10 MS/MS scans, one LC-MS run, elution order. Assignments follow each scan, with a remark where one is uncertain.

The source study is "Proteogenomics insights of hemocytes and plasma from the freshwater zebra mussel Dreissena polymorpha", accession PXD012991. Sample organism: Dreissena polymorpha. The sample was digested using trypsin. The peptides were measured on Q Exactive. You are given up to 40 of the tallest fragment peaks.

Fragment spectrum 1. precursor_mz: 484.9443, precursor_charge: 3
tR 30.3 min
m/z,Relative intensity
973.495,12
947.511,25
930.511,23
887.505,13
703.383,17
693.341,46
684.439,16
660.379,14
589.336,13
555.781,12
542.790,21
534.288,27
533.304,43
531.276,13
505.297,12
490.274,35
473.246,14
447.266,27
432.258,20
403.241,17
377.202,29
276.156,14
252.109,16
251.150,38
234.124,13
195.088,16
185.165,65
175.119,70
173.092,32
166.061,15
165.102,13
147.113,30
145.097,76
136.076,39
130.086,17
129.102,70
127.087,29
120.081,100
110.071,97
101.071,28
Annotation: no ion series assigned
Peptide: unknown

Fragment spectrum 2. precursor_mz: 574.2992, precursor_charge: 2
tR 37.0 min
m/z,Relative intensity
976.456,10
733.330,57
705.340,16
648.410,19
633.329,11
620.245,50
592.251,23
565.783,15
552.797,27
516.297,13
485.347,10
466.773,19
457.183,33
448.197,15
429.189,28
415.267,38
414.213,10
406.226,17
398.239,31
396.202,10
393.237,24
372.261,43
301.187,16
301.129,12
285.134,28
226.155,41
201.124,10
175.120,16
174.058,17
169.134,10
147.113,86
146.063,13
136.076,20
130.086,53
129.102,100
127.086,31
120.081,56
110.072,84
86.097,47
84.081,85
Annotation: {"y1": 147.113, "y3": 415.267, "b4": 457.183, "b5": 620.245, "b6": 733.330, "y1-H2O": 129.102, "y1-NH3": 130.086, "y2-NH3": 301.187, "y3-NH3": 398.239, "y6-NH3++": 406.226, "a4": 429.189, "a5": 592.251, "a6": 705.340, "prec-NH3++": 565.783, "int. FH": 285.134, "int. HY": 301.129, "int. HYL": 414.213, "int. FHY": 448.197, "imm K-NH3": 84.081, "imm L/I": 86.097, "imm H": 110.072, "imm F": 120.081, "imm Y": 136.076}
Peptide: GDFHYLPK(+43.01)K
Match confidence: 85%
Source protein: phosphoenolpyruvate carboxykinase (GTP) (DPMN_174514, A0A9D4E6I1)

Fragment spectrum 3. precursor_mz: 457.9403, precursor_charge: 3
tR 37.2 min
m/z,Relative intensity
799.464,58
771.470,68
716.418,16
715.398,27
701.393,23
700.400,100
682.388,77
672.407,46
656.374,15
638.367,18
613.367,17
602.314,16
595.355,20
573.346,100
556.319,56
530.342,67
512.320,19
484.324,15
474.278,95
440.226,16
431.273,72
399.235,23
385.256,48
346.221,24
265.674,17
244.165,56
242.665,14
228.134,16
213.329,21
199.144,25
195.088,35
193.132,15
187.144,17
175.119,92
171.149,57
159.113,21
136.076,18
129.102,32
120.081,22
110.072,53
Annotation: {"y1": 175.119, "y2": 346.221, "y3": 474.278, "y4": 573.346, "y5": 672.407, "b3": 399.235, "b4": 512.320, "b5": 613.367, "b6": 700.400, "b7": 799.464, "y4-NH3": 556.319, "b5-H2O": 595.355, "b6-H2O": 682.388, "a4": 484.324, "a7": 771.470, "int. VV-CO": 171.149, "int. VV": 199.144, "int. VQ": 228.134}
Peptide: IRELTSVVQK(+43.01)R
Match confidence: 90%
Source protein: 40S ribosomal protein S3 (DPMN_117223, A0A9D4KPG3)

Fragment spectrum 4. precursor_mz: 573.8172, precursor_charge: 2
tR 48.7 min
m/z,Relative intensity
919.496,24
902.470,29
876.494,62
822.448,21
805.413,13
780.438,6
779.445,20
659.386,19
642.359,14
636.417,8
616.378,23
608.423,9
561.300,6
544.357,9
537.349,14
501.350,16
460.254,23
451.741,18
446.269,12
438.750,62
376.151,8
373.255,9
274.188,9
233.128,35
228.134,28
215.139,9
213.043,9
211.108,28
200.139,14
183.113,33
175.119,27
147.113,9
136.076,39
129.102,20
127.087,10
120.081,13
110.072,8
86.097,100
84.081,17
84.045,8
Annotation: {"y1": 175.119, "y2": 274.188, "y3": 373.255, "y4": 544.357, "y5": 659.386, "y6": 822.448, "y7": 919.496, "y7++": 460.254, "b2": 228.134, "y5-NH3": 642.359, "y6-NH3": 805.413, "y7-NH3": 902.470, "y7-NH3++": 451.741, "b2-NH3": 211.108, "a2": 200.139, "int. PYD": 376.151, "imm L/I": 86.097, "imm Y": 136.076}
Peptide: LNPYDK(+43.01)VVR
Match confidence: 85%
Source protein: Large ribosomal subunit protein uL4 C-terminal domain-containing protein (DPMN_106586, A0A9D4QJX5)

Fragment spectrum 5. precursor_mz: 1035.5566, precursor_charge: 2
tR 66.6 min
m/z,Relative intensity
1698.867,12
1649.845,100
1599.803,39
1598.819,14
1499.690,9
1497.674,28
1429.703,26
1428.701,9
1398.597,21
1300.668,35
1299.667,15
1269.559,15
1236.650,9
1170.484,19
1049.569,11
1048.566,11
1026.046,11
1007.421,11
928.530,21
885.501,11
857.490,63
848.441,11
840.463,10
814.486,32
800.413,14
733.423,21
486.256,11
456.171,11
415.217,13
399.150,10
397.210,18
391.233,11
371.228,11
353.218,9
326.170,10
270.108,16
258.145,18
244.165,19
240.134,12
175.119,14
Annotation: {"y1": 175.119, "y7": 733.423, "y8": 848.441, "y10": 1048.566, "y13": 1299.667, "y14": 1428.701, "y16": 1598.819, "b3": 258.145, "b4": 371.228, "b3-H2O": 240.134, "b4-H2O": 353.218, "prec-NH3++": 1026.046, "y10 isotope": 1049.569, "y13 isotope": 1300.668, "y14 isotope": 1429.703}
Peptide: VASLVGLEGGHSIDSSLGTLR picked at isotope +2
Match confidence: 90%
Source protein: Dipeptidase (DPMN_063759, A0A9D4CBJ7)

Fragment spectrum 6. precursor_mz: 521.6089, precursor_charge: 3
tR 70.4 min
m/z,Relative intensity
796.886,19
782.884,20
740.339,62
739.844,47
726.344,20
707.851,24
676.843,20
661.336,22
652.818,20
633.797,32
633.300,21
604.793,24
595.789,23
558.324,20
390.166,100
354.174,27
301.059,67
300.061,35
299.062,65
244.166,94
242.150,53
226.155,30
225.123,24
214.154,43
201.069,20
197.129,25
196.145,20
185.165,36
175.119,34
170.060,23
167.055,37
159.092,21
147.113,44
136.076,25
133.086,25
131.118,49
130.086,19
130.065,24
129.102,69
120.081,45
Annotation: {"y1": 147.113, "y2": 244.166, "y5": 558.324, "y11++": 604.793, "y12++": 661.336, "b2": 242.150, "y1-H2O": 129.102, "y1-NH3": 130.086, "y2-H2O": 226.155, "y11-H2O++": 595.789, "y12-NH3++": 652.818, "b2-NH3": 225.123, "a2": 214.154}
Peptide: IQIVGDDLLVTNPK plus a calcium ion in place of two protons (+37.947 Da), site not determined
Match confidence: 40%

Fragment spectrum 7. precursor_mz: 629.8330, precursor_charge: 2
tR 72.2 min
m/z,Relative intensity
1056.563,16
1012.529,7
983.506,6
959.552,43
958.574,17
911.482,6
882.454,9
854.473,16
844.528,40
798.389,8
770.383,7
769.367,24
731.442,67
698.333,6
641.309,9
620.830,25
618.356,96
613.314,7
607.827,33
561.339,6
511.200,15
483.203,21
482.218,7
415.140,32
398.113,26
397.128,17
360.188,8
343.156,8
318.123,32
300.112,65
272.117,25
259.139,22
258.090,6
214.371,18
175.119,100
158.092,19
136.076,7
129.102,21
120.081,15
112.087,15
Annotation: {"y1": 175.119, "y5": 561.339, "y6": 618.356, "y7": 731.442, "y8": 844.528, "y9": 959.552, "b2": 300.112, "b3": 415.140, "b5": 641.309, "b6": 698.333, "b7": 769.367, "b8": 882.454, "b9": 983.506, "y1-NH3": 158.092, "y2-NH3": 259.139, "y3-NH3": 360.188, "b3-H2O": 397.128, "b3-NH3": 398.113, "b4-NH3": 511.200, "a2": 272.117, "a5": 613.314, "prec-H2O++": 620.830, "imm R-NH3": 112.087}
Peptide: C(+39.99)RDIIGALTTR
Match confidence: 75%

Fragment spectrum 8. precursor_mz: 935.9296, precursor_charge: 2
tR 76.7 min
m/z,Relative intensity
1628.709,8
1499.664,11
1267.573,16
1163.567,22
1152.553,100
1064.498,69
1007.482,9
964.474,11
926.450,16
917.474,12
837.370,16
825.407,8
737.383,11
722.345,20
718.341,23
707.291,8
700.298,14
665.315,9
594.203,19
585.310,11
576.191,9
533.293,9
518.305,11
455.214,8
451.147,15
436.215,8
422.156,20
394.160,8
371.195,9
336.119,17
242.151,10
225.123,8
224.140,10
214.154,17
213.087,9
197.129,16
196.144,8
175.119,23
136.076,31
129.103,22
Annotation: {"y1": 175.119, "y4": 518.305, "y6": 825.407, "y7": 926.450, "y9": 1152.553, "y10": 1267.573, "y12": 1499.664, "y13": 1628.709, "b2": 242.151, "b3": 371.195, "b2-H2O": 224.140, "b2-NH3": 225.123, "b4-NH3": 455.214, "b6-H2O": 700.298, "a2": 214.154}
Peptide: QLETMDPETFC(+57.02)PFVR picked at isotope +1
Match confidence: 99%
Source protein: BTB domain-containing protein (DPMN_001669, A0A9D4MK78)

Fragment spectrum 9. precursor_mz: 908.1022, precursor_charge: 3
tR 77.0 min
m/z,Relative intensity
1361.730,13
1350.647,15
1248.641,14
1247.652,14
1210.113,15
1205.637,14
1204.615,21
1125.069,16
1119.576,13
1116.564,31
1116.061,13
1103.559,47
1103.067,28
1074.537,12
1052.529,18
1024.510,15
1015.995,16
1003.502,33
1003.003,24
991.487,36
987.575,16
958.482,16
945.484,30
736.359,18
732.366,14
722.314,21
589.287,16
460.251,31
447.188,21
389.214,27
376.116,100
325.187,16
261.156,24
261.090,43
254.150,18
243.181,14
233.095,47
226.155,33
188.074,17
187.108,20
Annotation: no ion series assigned
Peptide: unknown

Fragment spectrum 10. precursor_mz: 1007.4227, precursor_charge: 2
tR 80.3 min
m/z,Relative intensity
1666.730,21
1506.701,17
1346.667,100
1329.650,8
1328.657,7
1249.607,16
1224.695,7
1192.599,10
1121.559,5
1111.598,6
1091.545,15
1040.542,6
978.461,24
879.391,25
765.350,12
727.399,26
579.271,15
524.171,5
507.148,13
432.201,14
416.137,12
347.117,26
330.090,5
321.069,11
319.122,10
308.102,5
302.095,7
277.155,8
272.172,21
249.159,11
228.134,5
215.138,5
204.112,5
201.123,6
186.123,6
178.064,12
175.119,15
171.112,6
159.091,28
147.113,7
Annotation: {"y1": 175.119, "y2": 272.172, "y3": 432.201, "y4": 579.271, "y5": 765.350, "y6": 879.391, "y7": 978.461, "y8": 1091.545, "y9": 1192.599, "y10": 1249.607, "y11": 1346.667, "y12": 1506.701, "y13": 1666.730, "b2": 347.117, "b3": 507.148, "y11-H2O": 1328.657, "y11-NH3": 1329.650, "a2": 319.122, "int. TI": 215.138, "int. C(+57.02)C(+57.02)": 321.069, "imm W": 159.091}
Peptide: WC(+57.02)C(+57.02)C(+57.02)PGTIVNWFC(+57.02)PR picked at isotope +1
Match confidence: 99%
Source protein: Uncharacterized protein (DPMN_160394, A0A9D4IRL3)